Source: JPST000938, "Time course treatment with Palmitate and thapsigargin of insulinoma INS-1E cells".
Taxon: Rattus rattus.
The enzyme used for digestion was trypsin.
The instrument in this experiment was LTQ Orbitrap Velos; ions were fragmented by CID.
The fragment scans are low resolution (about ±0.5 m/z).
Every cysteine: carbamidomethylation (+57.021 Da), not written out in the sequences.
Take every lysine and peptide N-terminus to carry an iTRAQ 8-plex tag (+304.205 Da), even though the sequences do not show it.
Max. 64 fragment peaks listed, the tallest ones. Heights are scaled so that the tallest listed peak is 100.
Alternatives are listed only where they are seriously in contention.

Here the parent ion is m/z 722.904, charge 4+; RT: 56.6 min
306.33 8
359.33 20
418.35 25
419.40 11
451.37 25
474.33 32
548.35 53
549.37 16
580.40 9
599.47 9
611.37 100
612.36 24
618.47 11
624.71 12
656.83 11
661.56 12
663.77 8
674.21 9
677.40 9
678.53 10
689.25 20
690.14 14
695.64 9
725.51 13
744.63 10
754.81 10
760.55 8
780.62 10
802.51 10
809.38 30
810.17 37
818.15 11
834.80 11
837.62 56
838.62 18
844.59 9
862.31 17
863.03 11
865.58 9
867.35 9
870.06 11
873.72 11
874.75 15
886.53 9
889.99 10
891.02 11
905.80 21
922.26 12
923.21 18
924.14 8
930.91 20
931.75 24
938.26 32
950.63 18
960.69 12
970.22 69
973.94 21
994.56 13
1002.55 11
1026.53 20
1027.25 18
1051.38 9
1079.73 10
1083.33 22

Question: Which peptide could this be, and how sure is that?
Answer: LSIM[Oxidation]KDEPEAAELILHDALR
Estimated probability: 0.99

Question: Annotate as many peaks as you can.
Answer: [(306.33, "y_5++"), (359.33, "y_3+"), (418.35, "b_1+"), (474.33, "y_4+"), (599.47, "b_5++"), (611.37, "y_5+"), (612.36, "y_5+ M+1"), (618.47, "b_3+"), (837.62, "y_7+"), (838.62, "y_7+ M+1"), (870.06, "b_10++"), (905.80, "b_11++ or b_19+++"), (950.63, "y_8+"), (970.22, "b_12++"), (1026.53, "b_13++"), (1079.73, "y_9+"), (1083.33, "b_14++")]